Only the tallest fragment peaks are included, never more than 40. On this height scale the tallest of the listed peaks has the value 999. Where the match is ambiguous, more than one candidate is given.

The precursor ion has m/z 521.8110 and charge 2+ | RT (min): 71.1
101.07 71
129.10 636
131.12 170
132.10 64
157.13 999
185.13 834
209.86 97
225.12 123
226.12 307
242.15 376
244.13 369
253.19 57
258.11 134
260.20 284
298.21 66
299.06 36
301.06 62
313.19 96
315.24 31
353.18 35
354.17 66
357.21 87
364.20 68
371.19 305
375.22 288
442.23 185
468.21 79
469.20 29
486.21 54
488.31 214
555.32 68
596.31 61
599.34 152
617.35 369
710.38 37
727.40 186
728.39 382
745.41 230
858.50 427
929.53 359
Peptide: LALQEIDKL
Certainty: high, 99%
PTMs: none
Elemental formula: C47H83N11O15
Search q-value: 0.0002
Organism: Clostridioides difficile
Stretches of unproven order: none
Explained peaks:
imm. Q: 101.07
y1: 132.10
a2: 157.13
b2: 185.13
internal LQ: 242.15
internal DK: 244.13
internal QE: 258.11
y2: 260.20
b3: 298.21
internal ALQ: 313.19
internal LQE-H2O: 353.18
y3-H2O: 357.21
y6-H2O 2+: 364.20
internal LQE: 371.19
y3: 375.22
internal ALQE: 442.23
y4: 488.31
b5: 555.32
y5-H2O: 599.34
y5: 617.35
y6-H2O: 727.40
y6-NH3: 728.39
y6: 745.41
y7: 858.50
y8: 929.53

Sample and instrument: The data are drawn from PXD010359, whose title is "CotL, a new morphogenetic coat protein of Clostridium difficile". Source organism: Clostridioides difficile 630. Recorded for this sample: strain: 630; material: spores; extract: total spore proteins, urea 8 M. The sample was digested using trypsin. MS/MS on Q Exactive HF, fragmentation by HCD.